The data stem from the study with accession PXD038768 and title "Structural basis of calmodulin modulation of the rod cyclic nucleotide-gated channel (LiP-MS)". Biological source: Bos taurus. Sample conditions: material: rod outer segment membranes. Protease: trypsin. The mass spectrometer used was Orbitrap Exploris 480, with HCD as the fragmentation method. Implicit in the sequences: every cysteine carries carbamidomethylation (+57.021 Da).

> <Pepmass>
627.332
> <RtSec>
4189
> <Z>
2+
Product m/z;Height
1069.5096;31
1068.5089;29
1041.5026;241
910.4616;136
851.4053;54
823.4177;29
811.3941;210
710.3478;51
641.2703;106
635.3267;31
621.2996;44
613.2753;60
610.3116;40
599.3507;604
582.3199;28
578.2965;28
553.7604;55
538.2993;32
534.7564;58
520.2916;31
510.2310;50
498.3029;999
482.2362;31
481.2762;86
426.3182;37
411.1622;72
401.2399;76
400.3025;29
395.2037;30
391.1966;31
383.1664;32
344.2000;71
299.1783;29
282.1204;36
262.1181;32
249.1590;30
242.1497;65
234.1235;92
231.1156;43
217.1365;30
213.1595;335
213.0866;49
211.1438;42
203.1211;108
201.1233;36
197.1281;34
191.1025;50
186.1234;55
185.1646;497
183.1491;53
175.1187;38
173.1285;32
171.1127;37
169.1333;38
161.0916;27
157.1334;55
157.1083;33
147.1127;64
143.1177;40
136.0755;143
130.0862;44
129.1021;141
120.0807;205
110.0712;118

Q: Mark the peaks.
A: 110.0712 = imm H; 185.1646 = a2; 191.1025 = y2; 213.1595 = b2; 344.2000 = b3; 401.2399 = y4; 411.1622 = int(TGDH); 520.2916 = y5-H2O; 538.2993 = y5; 710.3478 = y7; 811.3941 = y8; 910.4616 = y9; 1041.5026 = y10

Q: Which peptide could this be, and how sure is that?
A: VIMVTGDHPITA [0.99]

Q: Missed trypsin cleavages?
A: Zero missed sites.